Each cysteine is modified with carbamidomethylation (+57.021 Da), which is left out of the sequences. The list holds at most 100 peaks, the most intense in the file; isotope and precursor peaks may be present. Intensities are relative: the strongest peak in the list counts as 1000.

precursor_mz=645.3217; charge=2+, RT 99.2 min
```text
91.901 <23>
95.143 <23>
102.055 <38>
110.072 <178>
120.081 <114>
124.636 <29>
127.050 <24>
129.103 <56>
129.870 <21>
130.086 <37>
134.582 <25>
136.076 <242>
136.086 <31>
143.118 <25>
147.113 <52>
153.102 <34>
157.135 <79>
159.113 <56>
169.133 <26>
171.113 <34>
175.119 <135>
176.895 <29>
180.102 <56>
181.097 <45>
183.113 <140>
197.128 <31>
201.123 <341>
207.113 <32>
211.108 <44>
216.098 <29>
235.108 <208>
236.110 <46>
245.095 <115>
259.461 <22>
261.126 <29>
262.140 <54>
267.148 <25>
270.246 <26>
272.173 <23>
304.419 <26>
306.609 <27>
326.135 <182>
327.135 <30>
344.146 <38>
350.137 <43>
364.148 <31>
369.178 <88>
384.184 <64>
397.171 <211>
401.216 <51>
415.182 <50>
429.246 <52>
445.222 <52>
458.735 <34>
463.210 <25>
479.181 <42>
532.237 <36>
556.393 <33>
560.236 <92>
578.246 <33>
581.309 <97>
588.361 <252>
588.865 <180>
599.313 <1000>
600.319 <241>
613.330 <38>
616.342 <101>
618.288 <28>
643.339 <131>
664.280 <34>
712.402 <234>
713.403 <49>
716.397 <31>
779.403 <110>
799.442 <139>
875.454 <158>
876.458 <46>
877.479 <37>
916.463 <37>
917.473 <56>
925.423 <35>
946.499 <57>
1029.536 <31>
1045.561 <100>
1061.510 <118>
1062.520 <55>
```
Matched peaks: 175.119 (y1 +R), 401.216 (y3 +PE), 599.313 (y5 +PT), 712.402 (y6 +I), 875.454 (y7 +Y), 946.499 (y8 +A), 1061.510 (y9 +D), 344.146 (b3 +EVD), 415.182 (b4 +A), 578.246 (b5 +Y), 384.184 (y3-NH3), 581.309 (y5-H2O), 211.108 (b2-H2O), 326.135 (b3-H2O), 397.171 (b4-H2O), 560.236 (b5-H2O), 102.055 (a1), 201.123 (a2), 207.113 (int AY-CO), 235.108 (int AY), 350.137 (int DAY), 136.076 (Y immonium), 236.110 (int AY isotope), 327.135 (b3-H2O isotope), 600.319 (y5 isotope), 713.403 (y6 isotope), 876.458 (y7 isotope), 1062.520 (y9 isotope)
Suggested sequence: EVDAYIPTPER
Match confidence: firm, 99%
Mass error: -0.8 ppm | Backbone bonds with an ion: 7 of 10 | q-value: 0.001 | Termini: one end was not made by the enzyme | Stretches of unproven order: E1-V2, P7-T8, P9-E10

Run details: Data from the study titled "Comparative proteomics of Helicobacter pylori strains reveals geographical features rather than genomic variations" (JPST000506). Experimental condition: organism: Helicobacter pylori. The protease here was trypsin.